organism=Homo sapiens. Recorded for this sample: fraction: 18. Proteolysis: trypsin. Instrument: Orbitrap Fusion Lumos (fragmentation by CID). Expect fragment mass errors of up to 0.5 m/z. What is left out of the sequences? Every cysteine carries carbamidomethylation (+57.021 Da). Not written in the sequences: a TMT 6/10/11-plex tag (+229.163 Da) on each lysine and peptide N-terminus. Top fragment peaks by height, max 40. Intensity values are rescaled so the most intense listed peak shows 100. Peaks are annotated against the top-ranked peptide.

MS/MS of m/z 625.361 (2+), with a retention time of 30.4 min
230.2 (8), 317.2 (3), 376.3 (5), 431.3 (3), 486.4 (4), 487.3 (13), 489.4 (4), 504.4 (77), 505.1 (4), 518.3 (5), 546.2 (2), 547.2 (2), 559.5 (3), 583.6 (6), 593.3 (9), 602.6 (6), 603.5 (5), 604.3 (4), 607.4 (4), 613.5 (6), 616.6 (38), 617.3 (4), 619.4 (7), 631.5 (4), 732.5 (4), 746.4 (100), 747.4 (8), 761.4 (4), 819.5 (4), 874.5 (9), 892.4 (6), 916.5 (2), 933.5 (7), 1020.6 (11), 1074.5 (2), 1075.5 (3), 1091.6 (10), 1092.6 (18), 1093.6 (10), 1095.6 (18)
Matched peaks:
| m/z | ion |
|---|---|
| 376.3 | y1 +K |
| 504.4 | y2 +Q |
| 619.4 | y3 +D |
| 732.5 | y4 +L |
| 819.5 | y5 +S |
| 933.5 | y6 +N |
| 317.2 | b1 +S |
| 431.3 | b2 +N |
| 518.3 | b3 +S |
| 631.5 | b4 +L |
| 746.4 | b5 +D |
| 874.5 | b6 +Q |
| 486.4 | y2-H2O |
| 487.3 | y2-NH3 |
| 916.5 | y6-NH3 |
| 613.5 | b4-H2O |
| 616.6 | prec-H2O²⁺ |
| 747.4 | b5 isotope |
Leading candidate: SNSLDQK
Conf.: secure, 99%
Modified residues: only the fixed ones
Monoisotopic mass: 1248.7080 Da
Matched intensity: 67%
Protein's organism: Homo sapiens
Measured neutral mass: 1248.707 Da